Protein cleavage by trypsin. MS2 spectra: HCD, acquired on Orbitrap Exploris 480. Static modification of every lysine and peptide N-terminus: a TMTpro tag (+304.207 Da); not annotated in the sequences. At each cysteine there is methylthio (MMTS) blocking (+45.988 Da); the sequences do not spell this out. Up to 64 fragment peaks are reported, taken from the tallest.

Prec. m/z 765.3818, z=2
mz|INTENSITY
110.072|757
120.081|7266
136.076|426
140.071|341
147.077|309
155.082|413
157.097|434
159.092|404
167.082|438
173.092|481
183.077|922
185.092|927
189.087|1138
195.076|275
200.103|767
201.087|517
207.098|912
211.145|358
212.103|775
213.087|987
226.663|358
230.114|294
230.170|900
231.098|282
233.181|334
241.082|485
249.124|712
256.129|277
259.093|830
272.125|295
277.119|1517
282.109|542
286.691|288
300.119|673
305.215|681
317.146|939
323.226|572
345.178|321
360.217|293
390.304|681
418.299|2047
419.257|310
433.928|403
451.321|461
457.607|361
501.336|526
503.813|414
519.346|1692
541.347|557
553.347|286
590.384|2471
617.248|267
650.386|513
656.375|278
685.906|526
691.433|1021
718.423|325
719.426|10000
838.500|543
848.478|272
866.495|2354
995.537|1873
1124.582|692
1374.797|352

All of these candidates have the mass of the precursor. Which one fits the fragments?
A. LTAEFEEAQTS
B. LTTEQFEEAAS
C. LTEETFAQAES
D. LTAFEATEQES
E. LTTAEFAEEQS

Option A, LTAEFEEAQTS.

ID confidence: 99%
Peaks accounted for: 120.081 [immonium F]; 155.082 [internal-TA-H2O]; 173.092 [internal-TA]; 183.077 [internal-AE-H2O]; 189.087 [y_2-H2O]; 200.103 [internal-AQ]; 201.087 [internal-AE]; 207.098 [y_2]; 212.103 [internal-QT-H2O]; 230.114 [internal-QT]; 231.098 [internal-EE-CO]; 241.082 [internal-EE-H2O]; 249.124 [internal-EF-CO]; 259.093 [internal-EE]; 277.119 [internal-EF]; 305.215 [cleaved tag]; 317.146 [y_3-H2O]; 390.304 [a_1]; 418.299 [b_1]; 501.336 [b_2-H2O]; 519.346 [b_2]; 590.384 [b_3]; 691.433 [a_4]; 719.426 [b_4]; 838.500 [a_5]; 848.478 [b_5-H2O]; 866.495 [b_5]; 995.537 [b_6]; 1124.582 [b_7]